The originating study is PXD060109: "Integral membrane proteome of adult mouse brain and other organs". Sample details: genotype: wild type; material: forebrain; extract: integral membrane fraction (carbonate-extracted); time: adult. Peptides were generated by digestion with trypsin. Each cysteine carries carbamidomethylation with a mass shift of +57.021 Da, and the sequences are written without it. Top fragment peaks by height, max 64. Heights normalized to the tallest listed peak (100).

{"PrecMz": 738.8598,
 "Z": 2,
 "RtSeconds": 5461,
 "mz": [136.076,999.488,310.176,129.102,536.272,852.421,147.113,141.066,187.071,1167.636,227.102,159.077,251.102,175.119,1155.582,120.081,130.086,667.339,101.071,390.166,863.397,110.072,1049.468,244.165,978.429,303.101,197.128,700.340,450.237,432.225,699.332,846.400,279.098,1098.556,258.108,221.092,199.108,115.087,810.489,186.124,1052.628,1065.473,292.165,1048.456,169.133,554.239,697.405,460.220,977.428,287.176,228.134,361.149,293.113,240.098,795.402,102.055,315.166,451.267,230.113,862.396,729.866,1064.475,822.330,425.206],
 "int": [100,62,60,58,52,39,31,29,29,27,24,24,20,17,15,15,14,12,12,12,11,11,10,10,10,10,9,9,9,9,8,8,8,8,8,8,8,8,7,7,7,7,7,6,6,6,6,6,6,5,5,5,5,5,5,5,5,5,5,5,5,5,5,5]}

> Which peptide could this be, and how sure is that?
YGTGVFGQSEYLR 0.99

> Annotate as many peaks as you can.
imm. Q 101.07 | imm. E 102.06 | imm. F 120.08 | imm. Y 136.08 | y1 175.12 | b2 221.09 | int GTGV 315.17 | b4-H2O 361.15 | int VFGQ 432.23 | y3 451.27 | b5-H2O 460.22 | y5 667.34 | y6 795.40 | y7 852.42 | y8 999.49 | y9 1098.56 | y10 1155.58
Probably co-isolated: ADDYEQVKNVADYYPEYK, charge 3, m/z 737.34; its peaks: y1 147.11 | b2 187.07 | y2 310.18 | y4 536.27 | y5 699.33 | y6 862.40 | y7 977.43 | y8 1048.46